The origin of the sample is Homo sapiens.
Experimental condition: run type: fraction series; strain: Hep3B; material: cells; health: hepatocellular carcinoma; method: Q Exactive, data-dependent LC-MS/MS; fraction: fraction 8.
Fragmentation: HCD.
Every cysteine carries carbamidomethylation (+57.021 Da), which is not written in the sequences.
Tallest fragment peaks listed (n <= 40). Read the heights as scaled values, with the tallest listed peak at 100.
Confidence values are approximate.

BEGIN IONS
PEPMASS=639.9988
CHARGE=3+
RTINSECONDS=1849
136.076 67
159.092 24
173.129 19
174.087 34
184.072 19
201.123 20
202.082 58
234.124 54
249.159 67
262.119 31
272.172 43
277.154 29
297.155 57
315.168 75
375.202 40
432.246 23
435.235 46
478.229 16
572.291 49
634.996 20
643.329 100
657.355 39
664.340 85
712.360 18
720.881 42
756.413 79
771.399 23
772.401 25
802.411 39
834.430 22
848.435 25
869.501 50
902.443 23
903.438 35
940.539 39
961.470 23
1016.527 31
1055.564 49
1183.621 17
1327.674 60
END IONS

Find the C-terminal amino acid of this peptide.
R (arginine).

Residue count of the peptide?
Residues: 17.

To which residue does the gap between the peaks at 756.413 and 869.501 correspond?
Delta = 113.088; match: leucine or isoleucine (L/I) (residue mass 113.084).

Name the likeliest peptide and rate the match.
1) NSIYIGSQDALIAHYPR (99%)

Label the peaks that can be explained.
272.172 = y2 | 435.235 = y3 | 572.291 = y4 | 643.329 = y5 | 756.413 = y6 | 869.501 = y7 | 940.539 = y8 | 1055.564 = y9 | 1183.621 = y10 | 1327.674 = y12 | 664.340 = y12^2+ | 720.881 = y13^2+ | 802.411 = y14^2+ | 202.082 = b2 | 315.168 = b3 | 478.229 = b4 | 184.072 = b2-H2O | 297.155 = b3-H2O | 174.087 = a2 | 173.129 = int(SI-CO) | 201.123 = int(SI) | 249.159 = int(IY-CO) | 277.154 = int(IY) | 136.076 = Imm-Y

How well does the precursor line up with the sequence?
From the calculated m/z, 639.9988, an error of +0.1 ppm follows.

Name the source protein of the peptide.
Splicing factor 3B subunit 1 (SF3B1, O75533), residues 1270 to 1286.

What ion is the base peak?
Assignment for m/z 643.329: y5, i.e. the last 5 residues (AHYPR), charge 1+.